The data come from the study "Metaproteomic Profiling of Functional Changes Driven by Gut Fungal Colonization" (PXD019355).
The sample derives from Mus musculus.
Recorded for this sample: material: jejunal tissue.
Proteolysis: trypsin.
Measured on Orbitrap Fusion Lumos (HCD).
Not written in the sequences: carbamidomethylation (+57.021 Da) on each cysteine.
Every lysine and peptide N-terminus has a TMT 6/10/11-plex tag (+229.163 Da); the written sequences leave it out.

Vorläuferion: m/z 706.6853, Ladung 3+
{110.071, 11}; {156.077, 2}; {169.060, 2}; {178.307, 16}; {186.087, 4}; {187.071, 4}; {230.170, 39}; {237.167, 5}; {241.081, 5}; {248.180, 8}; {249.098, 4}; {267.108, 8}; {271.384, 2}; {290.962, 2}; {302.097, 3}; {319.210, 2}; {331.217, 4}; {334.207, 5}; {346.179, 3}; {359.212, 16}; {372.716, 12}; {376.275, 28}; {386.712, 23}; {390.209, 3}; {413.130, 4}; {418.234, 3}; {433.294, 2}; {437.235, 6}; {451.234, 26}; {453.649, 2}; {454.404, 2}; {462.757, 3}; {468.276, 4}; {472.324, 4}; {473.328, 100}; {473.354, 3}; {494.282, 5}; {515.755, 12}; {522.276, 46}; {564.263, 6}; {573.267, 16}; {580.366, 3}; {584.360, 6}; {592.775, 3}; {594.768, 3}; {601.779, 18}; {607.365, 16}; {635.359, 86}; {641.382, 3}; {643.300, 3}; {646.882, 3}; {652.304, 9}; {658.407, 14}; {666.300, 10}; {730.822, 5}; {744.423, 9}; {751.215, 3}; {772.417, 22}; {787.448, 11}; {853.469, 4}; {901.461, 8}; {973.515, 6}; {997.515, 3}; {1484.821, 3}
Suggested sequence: EYLHEEDGEEGQPK
Probability correct: 99%
Modifications: only the fixed ones
Elemental formula: C86[13C]8H142N20[15N]2O33
Calculated mass: 2117.0319 Da
Intensity explained: 82%
Bonds covered: 12 of 13
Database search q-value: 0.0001
Measured neutral mass: 2117.034 Da
Order not fixed by the main ion series: G11-Q12
Identified fragments:
{110.071, 11} immonium H; {156.077, 2} n/a; {169.060, 2} int GE-H2O; {178.307, 16} n/a; {186.087, 4} int GQ; {187.071, 4} int GE; {230.170, 39} cleaved tag; {237.167, 5} y(2)++; {241.081, 5} n/a; {248.180, 8} n/a; {249.098, 4} int HE-H2O; {267.108, 8} int HE; {271.384, 2} n/a; {290.962, 2} n/a; {302.097, 3} int EDG; {319.210, 2} n/a; {331.217, 4} a(1); {334.207, 5} n/a; {346.179, 3} n/a; {359.212, 16} b(1); {372.716, 12} n/a; {376.275, 28} y(1); {386.712, 23} b(4)++; {390.209, 3} n/a; {413.130, 4} n/a; {418.234, 3} n/a; {433.294, 2} n/a; {437.235, 6} n/a; {451.234, 26} b(5)++; {453.649, 2} n/a; {454.404, 2} n/a; {462.757, 3} n/a; {468.276, 4} n/a; {472.324, 4} n/a; {473.328, 100} y(2); {473.354, 3} n/a; {494.282, 5} a(2); {515.755, 12} b(6)++; {522.276, 46} b(2); {564.263, 6} b(7)-H2O++; {573.267, 16} b(7)++; {580.366, 3} n/a; {584.360, 6} y(3)-NH3; {592.775, 3} b(8)-H2O++; {594.768, 3} n/a; {601.779, 18} b(8)++; {607.365, 16} a(3); {635.359, 86} b(3); {641.382, 3} y(4)-NH3; {643.300, 3} n/a; {646.882, 3} n/a; {652.304, 9} n/a; {658.407, 14} y(4); {666.300, 10} b(9)++; {730.822, 5} b(10)++; {744.423, 9} a(4); {751.215, 3} n/a; {772.417, 22} b(4); {787.448, 11} y(5); {853.469, 4} n/a; {901.461, 8} b(5); {973.515, 6} y(7); {997.515, 3} n/a; {1484.821, 3} n/a